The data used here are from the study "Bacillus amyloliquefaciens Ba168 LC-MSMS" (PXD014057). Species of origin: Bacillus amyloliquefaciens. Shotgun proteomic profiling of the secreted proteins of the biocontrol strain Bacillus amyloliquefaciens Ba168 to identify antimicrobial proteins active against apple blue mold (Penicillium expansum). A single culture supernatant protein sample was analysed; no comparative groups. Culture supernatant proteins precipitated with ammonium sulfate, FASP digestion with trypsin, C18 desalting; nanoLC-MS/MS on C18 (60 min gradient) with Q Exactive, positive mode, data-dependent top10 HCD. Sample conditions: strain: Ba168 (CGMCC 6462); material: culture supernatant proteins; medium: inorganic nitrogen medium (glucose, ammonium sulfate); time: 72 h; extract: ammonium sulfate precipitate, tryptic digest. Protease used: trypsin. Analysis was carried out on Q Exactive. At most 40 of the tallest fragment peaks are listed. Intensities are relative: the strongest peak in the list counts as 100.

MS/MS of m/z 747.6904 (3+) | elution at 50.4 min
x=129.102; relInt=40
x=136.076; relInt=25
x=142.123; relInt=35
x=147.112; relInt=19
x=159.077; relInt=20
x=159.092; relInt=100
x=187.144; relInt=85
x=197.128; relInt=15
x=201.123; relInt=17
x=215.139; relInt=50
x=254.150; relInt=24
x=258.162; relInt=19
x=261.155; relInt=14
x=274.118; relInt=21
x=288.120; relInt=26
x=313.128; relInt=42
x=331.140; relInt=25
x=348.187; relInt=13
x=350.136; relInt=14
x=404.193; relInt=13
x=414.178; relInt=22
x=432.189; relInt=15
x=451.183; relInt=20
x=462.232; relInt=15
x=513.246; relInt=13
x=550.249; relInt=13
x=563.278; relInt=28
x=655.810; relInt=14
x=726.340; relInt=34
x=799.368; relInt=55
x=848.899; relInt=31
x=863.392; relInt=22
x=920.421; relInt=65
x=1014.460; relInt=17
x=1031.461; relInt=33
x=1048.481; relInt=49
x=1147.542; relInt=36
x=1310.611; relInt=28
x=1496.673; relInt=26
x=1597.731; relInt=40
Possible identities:
1. ITGSWVTGEYVQGHYTNSNK (0.99)
Molecular formula: C99H145N27O33
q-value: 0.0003
Source protein: SH3 domain-containing protein (PV946_15850, A0A9Q3LG31)
Position in protein: 74-93
Precursor neutral mass: 2240.049 Da
What each peak is:
129.102 y1-H2O
136.076 Y immonium
147.112 y1
159.077 int(TG)
159.092 W immonium
187.144 a2
197.128 b2-H2O
201.123 int(VT)
215.139 b2
254.150 b3-H2O
261.155 y2
274.118 int(SW)
288.120 int(TGE)
313.128 int(GSW-H2O)
331.140 int(GSW)
348.187 y3
350.136 int(GEY)
432.189 int(TGSW)
451.183 int(TGEY)
462.232 y4
563.278 y5
655.810 y11^2+
726.340 y6
799.368 y14^2+
848.899 y15^2+
863.392 y7
920.421 y8
1031.461 y9-NH3
1048.481 y9
1147.542 y10
1310.611 y11
1496.673 y13
1597.731 y14